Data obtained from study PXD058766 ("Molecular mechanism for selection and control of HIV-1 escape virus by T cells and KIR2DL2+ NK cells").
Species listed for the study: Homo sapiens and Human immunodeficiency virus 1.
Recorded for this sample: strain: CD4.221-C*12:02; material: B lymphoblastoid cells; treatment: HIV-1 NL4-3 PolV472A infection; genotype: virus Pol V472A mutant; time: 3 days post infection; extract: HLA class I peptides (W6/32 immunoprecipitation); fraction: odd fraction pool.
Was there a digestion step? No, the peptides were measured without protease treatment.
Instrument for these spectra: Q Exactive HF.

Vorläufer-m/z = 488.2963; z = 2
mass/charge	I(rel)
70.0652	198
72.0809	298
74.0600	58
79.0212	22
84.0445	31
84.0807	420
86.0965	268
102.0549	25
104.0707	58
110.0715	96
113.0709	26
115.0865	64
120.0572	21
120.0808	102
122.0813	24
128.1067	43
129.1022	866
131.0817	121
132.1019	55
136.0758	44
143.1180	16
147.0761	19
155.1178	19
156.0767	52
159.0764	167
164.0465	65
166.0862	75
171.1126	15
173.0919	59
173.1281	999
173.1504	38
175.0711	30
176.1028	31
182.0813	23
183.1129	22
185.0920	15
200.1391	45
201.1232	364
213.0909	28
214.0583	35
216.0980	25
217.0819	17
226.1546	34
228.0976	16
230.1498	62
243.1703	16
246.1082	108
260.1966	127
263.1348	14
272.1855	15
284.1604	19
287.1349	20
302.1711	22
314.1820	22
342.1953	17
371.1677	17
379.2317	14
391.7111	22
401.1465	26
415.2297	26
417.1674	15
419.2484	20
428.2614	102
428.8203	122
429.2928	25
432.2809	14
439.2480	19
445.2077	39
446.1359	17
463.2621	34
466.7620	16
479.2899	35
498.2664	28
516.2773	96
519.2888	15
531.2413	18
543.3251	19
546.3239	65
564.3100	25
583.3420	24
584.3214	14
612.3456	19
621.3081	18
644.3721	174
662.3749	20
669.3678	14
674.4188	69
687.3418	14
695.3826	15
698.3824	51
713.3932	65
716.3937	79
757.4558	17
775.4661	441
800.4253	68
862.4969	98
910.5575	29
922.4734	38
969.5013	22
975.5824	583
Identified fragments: 132.1019: y1+, 260.1966: y2+, 432.2809: y4+, 546.3239: y5+, 674.4188: y6+, 775.4661: y7+, 201.1232: b2+, 302.1711: b3+, 716.3937: b7+, 243.1703: y2-NH3+, 757.4558: y7-H2O+, 379.2317: y7-H2O++, 183.1129: b2-H2O+, 284.1604: b3-H2O+, 698.3824: b7-H2O+, 173.1281: a2+, 479.2899: precursor-H2O++, 975.5824: precursor+, 287.1349: int NTA, 415.2297: int KNTA, 74.0600: imm T, 84.0807: imm K-NH3, 86.0965: imm L/I
Ranked matches:
* SITKNTAKL: 99%
Modified residues: none; Chemical formula: C42H78N12O14; Theoretical neutral mass: 974.5760 Da; Explained intensity: 46%; Organism: Homo sapiens; Observed mass: 974.578 Da; Order not shown by the fragments: S1-I2, T6-A7